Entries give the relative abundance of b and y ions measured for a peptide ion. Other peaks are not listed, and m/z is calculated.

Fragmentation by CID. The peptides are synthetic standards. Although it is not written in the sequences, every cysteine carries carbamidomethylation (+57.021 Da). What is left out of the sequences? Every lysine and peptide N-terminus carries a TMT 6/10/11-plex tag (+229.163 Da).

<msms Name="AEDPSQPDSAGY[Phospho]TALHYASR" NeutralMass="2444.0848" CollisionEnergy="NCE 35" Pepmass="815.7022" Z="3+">
<masses>248.63 262.15 301.21 317.16 333.19 373.70 409.22 430.25 459.74 496.25 545.28 581.26 609.77 633.31 642.33 645.29 688.80 729.36 746.39 794.84 817.43 857.42 858.87 902.39 918.48 950.91 954.47 975.43 1008.43 1056.96 1069.50 1092.48 1135.99 1156.53 1161.51 1218.53 1227.57 1284.59 1289.57 1376.60 1491.63 1588.68 1812.79</masses>
<heights>200 200 500 400 600 200 100 700 400 2500 9600 400 1801 3799 600 1200 2600 1300 2900 10000 100 9800 3201 1300 2100 7402 200 1600 200 1100 1700 1100 500 800 600 2400 1100 300 700 400 200 800 300</heights>
<ion>"y4++" "y2" "b1" "y5++" "y3" "y6++" "y7++" "b2" "y8++" "y4" "b3" "y9++" "y10++" "y5" "b4" "y11++" "y12++" "b5" "y6" "y14++" "y7" "b6" "y15++" "y16++" "y8" "y17++" "b7" "b16++" "y18++" "b17++" "b8" "b18++" "b19++" "b9" "y9" "y10" "b10" "b11" "y11" "y12" "y13" "y14" "b15"</ion>
</msms>

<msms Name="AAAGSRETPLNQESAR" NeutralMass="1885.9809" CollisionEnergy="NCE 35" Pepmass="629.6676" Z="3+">
<masses>246.16 301.21 333.19 372.24 436.74 443.28 457.74 462.23 487.27 500.30 508.26 572.78 587.34 590.29 592.34 649.36 650.83 694.35 704.33 713.39 722.86 758.38 777.91 793.90 817.42 821.42 856.94 872.48 914.47 973.53 1015.52 1144.56</masses>
<heights>143 857 2571 3000 2142 1285 1857 428 2285 1000 428 286 1000 1000 2715 1714 143 143 2000 2285 714 1285 10000 1714 571 2285 3428 286 4285 286 1571 1000</heights>
<ion>"y2" "b1" "y3" "b2" "b7++" "b3" "y8++" "y4" "b8++" "b4" "y9++" "y10++" "b5" "y5" "b10++" "b11++" "y11++" "y12++" "y6" "b12++" "y13++" "y14++" "b13++" "y15++" "y7" "b14++" "b15++" "b7" "y8" "b8" "y9" "y10"</ion>
</msms>

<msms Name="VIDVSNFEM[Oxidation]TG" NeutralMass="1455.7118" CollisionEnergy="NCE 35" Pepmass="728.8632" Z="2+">
<masses>324.12 329.24 442.32 453.16 557.35 600.23 656.42 714.28 743.45 801.31 857.49 900.38 1004.56 1015.40 1128.49 1133.60 1280.64</masses>
<heights>1621 1351 2432 1351 2162 2972 10000 2162 4053 3783 7296 540 7025 1081 540 6214 1351</heights>
<ion>"y3" "b1" "b2" "y4" "b3" "y5" "b4" "y6" "b5" "y7" "b6" "y8" "b7" "y9" "y10" "b8" "b9"</ion>
</msms>

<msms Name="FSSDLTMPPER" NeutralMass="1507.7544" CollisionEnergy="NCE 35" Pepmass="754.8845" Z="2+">
<masses>377.24 401.21 464.27 498.27 523.25 551.30 629.31 666.33 730.36 779.41 843.44 880.46 958.47 1011.50 1045.50 1108.55 1132.53 1334.65</masses>
<heights>900 300 700 3701 100 300 1000 10000 1100 1200 9702 2700 400 3999 900 200 1801 800</heights>
<ion>"b1" "y3" "b2" "y4" "y9++" "b3" "y5" "b4" "y6" "b5" "y7" "b6" "y8" "b7" "y9" "b8" "y10" "b10"</ion>
</msms>

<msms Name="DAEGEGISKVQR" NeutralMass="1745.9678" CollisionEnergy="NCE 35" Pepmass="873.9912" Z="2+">
<masses>345.20 402.25 416.23 508.82 545.28 602.30 666.38 673.37 701.90 722.91 731.34 759.50 786.94 788.36 846.54 901.45 959.62 988.48 1016.64 1145.68 1202.71 1331.75 1345.74 1402.79 1444.80 1572.86</masses>
<heights>1200 200 500 700 1700 2700 100 400 10000 700 2200 600 1600 1100 1100 600 200 200 2800 300 2300 500 200 1300 300 800</heights>
<ion>"b1" "y3" "b2" "y7++" "b3" "b4" "y10++" "b9++" "y11++" "b10++" "b5" "y4" "b11++" "b6" "y5" "b7" "y6" "b8" "y7" "y8" "y9" "y10" "b9" "y11" "b10" "b11"</ion>
</msms>

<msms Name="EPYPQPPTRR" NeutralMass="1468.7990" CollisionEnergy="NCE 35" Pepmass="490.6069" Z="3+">
<masses>175.12 265.16 313.69 331.22 359.21 426.25 432.27 456.27 507.78 529.32 556.30 619.33 626.37 648.35 754.43 844.44 851.48</masses>
<heights>1000 400 5698 800 2900 1700 200 1000 100 1700 6699 10000 5698 3101 200 2300 200</heights>
<ion>"y1" "y4++" "y5++" "y2" "b1" "y7++" "y3" "b2" "y8++" "y4" "y9++" "b3" "y5" "b9++" "y6" "b5" "y7"</ion>
</msms>

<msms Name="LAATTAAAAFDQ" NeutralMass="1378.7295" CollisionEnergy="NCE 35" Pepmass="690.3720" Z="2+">
<masses>262.10 343.25 409.17 414.29 480.21 485.33 551.25 586.38 622.28 758.46 794.37 829.50 895.42 900.54 966.45 971.57 1037.49 1118.64 1233.67</masses>
<heights>3000 1600 4299 500 4099 800 3201 900 2400 3201 400 5098 400 7300 200 10000 300 5801 4199</heights>
<ion>"y2" "b1" "y3" "b2" "y4" "b3" "y5" "b4" "y6" "b6" "y8" "b7" "y9" "b8" "y10" "b9" "y11" "b10" "b11"</ion>
</msms>

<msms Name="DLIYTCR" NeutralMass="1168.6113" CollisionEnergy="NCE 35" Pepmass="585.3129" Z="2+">
<masses>175.12 300.13 335.15 345.20 356.68 413.22 436.20 458.28 599.26 712.34 734.43 825.43 835.48 995.51</masses>
<heights>1300 400 700 10000 2300 700 1400 5898 3999 4500 8101 9702 5098 2200</heights>
<ion>"y1" "y4++" "y2" "b1" "y5++" "y6++" "y3" "b2" "y4" "y5" "b4" "y6" "b5" "b6"</ion>
</msms>

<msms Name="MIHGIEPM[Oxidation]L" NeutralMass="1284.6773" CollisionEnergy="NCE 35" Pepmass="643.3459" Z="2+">
<masses>279.14 334.69 361.21 376.19 391.23 455.75 474.29 504.28 505.23 577.80 611.35 668.38 675.34 781.46 812.40 910.50</masses>
<heights>600 100 100 5801 100 600 400 700 600 3799 8701 300 200 2300 200 10000</heights>
<ion>"y2" "b4++" "b1" "y3" "b5++" "b6++" "b2" "b7++" "y4" "b8++" "b3" "b4" "y6" "b5" "y7" "b6"</ion>
</msms>

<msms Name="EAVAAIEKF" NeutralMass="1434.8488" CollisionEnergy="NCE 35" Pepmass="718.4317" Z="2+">
<masses>359.21 430.25 523.34 529.32 600.36 635.89 652.39 671.39 765.47 784.48 836.51 907.55 913.52 1006.61 1077.65</masses>
<heights>3799 5298 5000 6401 5200 10000 3999 5400 3601 3401 4700 8101 3799 3101 3701</heights>
<ion>"b1" "b2" "y2" "b3" "b4" "b8++" "y3" "b5" "y4" "b6" "y5" "y6" "b7" "y7" "y8"</ion>
</msms>

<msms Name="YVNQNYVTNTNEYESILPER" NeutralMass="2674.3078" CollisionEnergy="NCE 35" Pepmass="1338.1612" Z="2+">
<masses>393.23 401.21 492.30 514.30 606.34 625.31 627.38 675.83 714.41 734.40 783.38 832.91 843.46 848.45 914.44 971.46 1006.52 1011.51 1035.49 1092.51 1110.58 1135.56 1142.05 1211.63 1249.61 1325.67 1350.65 1426.72 1464.70 1540.76 1565.74 1664.81 1669.80 1827.88 1832.87 1941.92 1961.91</masses>
<heights>1899 2200 2600 1899 2200 300 1400 100 5801 2800 400 1200 2700 4700 2000 2200 6201 7202 1400 2200 9199 3101 2500 3899 6401 2100 2600 1500 4199 1200 10000 5801 1300 1899 1200 1700 1899</heights>
<ion>"b1" "y3" "b2" "y4" "b3" "y10++" "y5" "y11++" "y6" "b4" "y13++" "y14++" "y7" "b5" "y15++" "y16++" "y8" "b6" "y17++" "y18++" "b7" "y9" "y19++" "b8" "y10" "b9" "y11" "b10" "y12" "b11" "y13" "y14" "b12" "y15" "b13" "y16" "b14"</ion>
</msms>